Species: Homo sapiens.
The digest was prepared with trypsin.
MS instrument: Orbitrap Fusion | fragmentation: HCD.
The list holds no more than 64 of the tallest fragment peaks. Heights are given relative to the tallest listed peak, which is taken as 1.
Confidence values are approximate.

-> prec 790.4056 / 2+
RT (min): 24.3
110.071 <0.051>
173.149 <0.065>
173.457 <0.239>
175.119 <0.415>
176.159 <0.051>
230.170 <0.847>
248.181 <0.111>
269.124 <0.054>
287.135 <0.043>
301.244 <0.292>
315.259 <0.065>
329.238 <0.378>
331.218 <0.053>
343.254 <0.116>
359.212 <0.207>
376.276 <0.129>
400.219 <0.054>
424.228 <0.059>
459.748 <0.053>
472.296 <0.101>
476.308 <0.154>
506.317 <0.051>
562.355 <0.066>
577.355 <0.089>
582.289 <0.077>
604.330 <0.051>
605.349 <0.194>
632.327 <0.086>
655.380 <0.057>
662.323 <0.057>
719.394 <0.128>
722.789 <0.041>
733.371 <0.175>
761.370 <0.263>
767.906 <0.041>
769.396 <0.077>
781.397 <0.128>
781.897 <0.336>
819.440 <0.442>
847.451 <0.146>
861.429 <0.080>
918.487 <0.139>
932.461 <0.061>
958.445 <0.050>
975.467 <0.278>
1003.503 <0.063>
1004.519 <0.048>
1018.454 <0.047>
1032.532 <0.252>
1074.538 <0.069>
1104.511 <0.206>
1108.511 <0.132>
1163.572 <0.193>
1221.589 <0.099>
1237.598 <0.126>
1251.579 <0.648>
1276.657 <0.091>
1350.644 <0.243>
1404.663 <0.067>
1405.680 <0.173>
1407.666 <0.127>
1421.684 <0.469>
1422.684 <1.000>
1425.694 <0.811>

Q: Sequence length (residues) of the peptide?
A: Peptide length = 11 residues.

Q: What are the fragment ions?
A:
y1 175.119
whole tag 230.170
y2-NH3 287.135
a1 301.244
b1 329.238
y3-NH3 400.219
b2 476.308
a3 577.355
b3 605.349
y5 662.323
b4 719.394
y6 733.371
p-H2O(2+) 781.397
p-NH3(2+) 781.897
b5 847.451
y7 861.429
b6 918.487
y8-NH3 958.445
y8 975.467
b7 1032.532
y9 1104.511
b8 1163.572
y10 1251.579
b9 1276.657

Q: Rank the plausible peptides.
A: (tmt)-VFENQANMLER [near certain, 99%]

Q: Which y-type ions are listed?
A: y1, y5, y6, y7, y8, y9 and y10.